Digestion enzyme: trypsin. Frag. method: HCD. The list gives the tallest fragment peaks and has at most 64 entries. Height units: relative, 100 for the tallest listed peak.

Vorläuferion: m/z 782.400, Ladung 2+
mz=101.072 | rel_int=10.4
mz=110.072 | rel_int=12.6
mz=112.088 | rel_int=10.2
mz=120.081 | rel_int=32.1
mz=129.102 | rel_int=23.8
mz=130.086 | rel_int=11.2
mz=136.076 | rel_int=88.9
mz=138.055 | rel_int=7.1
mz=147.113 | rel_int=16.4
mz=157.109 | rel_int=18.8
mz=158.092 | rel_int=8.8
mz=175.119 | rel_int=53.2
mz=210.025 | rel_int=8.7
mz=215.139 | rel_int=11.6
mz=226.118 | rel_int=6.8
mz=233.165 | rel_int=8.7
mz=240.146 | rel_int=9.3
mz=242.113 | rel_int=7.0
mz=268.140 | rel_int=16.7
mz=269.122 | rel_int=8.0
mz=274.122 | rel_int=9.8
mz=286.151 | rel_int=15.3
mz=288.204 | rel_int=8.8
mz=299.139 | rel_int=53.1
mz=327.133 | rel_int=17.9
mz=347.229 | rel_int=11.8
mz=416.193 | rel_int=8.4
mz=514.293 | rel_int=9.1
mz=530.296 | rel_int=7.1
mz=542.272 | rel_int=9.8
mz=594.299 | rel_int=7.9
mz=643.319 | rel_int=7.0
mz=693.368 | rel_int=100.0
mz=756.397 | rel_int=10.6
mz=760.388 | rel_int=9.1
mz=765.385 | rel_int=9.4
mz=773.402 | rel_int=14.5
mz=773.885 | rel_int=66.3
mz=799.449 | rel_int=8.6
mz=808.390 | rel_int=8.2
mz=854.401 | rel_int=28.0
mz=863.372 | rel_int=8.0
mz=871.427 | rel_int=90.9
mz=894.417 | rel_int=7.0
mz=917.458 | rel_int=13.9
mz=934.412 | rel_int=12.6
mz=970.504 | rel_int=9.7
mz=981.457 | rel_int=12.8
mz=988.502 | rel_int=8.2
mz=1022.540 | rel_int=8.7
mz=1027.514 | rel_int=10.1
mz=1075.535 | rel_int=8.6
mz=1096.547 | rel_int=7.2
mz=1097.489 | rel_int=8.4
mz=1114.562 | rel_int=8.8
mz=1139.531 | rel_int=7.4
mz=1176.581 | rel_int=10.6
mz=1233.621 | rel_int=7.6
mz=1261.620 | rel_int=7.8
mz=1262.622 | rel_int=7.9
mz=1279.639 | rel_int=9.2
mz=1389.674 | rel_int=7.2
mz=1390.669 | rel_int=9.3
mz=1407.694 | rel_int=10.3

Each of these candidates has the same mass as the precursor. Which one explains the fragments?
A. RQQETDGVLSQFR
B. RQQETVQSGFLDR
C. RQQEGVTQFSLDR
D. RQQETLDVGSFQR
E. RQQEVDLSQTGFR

D, RQQETLDVGSFQR. b and y ions matched in the spectrum: 9 for A, 7 for B, 7 for C, 16 for D and 6 for E.

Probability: 0.99
Peaks accounted for: 101.072 is Q immonium | 112.088 is R-NH3 immonium | 120.081 is F immonium | 157.109 is y1-H2O | 158.092 is y1-NH3 | 175.119 is y1 | 215.139 is internal TL | 268.140 is b2-NH3 | 286.151 is y2-NH3 | 542.272 is b4 | 594.299 is y5 | 643.319 is b5 | 693.368 is y6 | 756.397 is b6 | 773.402 is p-H2O^2 | 773.885 is p-NH3^2 | 808.390 is y7 | 854.401 is b7-NH3 | 871.427 is b7 | 970.504 is b8 | 1022.540 is y9 | 1027.514 is b9 | 1096.547 is b10-H2O | 1114.562 is b10 | 1233.621 is a11 | 1261.620 is b11 | 1262.622 is y11-NH3 | 1279.639 is y11 | 1389.674 is b12 | 1390.669 is y12-NH3 | 1407.694 is y12